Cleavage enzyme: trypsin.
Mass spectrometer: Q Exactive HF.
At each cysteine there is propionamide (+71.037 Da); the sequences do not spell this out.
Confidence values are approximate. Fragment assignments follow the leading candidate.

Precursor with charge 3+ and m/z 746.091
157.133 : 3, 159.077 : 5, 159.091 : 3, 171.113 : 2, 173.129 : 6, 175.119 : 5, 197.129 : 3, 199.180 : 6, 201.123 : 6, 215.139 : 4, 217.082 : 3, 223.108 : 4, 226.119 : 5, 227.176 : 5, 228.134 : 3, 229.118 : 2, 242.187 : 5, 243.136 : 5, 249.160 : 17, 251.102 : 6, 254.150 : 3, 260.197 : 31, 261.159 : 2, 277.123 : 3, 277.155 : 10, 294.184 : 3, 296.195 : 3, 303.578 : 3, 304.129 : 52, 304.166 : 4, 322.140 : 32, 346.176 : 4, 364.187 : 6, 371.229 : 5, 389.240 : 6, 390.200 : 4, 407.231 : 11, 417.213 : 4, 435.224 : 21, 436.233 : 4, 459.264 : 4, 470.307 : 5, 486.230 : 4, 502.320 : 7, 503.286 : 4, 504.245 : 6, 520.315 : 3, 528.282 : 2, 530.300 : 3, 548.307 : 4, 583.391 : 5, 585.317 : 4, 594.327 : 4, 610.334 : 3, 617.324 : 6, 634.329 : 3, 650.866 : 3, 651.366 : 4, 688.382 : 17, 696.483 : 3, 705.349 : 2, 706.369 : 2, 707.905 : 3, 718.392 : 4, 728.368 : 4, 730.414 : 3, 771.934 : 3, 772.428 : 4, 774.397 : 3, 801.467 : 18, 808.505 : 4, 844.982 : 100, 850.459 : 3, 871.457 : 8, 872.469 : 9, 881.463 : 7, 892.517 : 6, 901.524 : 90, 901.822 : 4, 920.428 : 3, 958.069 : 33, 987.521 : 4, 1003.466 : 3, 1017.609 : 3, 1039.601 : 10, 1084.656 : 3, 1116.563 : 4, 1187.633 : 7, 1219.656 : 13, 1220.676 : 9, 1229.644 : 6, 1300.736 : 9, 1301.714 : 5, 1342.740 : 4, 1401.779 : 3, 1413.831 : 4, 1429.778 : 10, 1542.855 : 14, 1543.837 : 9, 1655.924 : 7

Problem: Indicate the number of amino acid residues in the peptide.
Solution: 19 amino acid residues.

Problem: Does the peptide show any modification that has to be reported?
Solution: Nope.

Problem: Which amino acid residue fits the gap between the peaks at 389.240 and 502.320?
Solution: Delta = 113.080; match: leucine or isoleucine (L/I) (residue mass 113.084).

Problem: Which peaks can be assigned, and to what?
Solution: 260.197 is y2 +LK, 389.240 is y3 +E, 502.320 is y4 +L, 718.392 is y6 +SE, 881.463 is y7 +Y, 1219.656 is y10 +PQI, 610.334 is y10^2+, 688.382 is y11^2+ +R, 801.467 is y13^2+ +LL, 844.982 is y14^2+ +S, 901.524 is y15^2+ +L, 958.069 is y16^2+ +L, 1039.601 is y17^2+ +Y, 159.077 is b2 +AS, 322.140 is b3 +Y, 435.224 is b4 +L, 548.307 is b5 +L, 1017.609 is b9, 242.187 is y2-H2O, 371.229 is y3-H2O, 892.517 is y15-H2O^2+, 304.129 is b3-H2O, 417.213 is b4-H2O, 530.300 is b5-H2O, 617.324 is b6-H2O, 730.414 is b7-H2O, 407.231 is a4, 520.315 is a5, 173.129 is internal LS-CO, 199.180 is internal LL-CO, 201.123 is internal LS, 215.139 is internal EL-CO, 217.082 is internal SE, 223.108 is internal SY-CO, 226.119 is internal PQ, 227.176 is internal LL, 243.136 is internal EL, 249.160 is internal YL-CO, 251.102 is internal SY, 277.155 is internal YL, 346.176 is internal SYL-H2O, 364.187 is internal SYL, 470.307 is internal SLLR

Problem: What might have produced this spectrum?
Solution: ASYLLSLLRPQIYSELELK - very high

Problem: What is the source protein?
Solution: Pyridine nucleotide-disulfide oxidoreductase domain-containing protein 2 (PYROXD2, Q3MHH6), residues 87 to 105.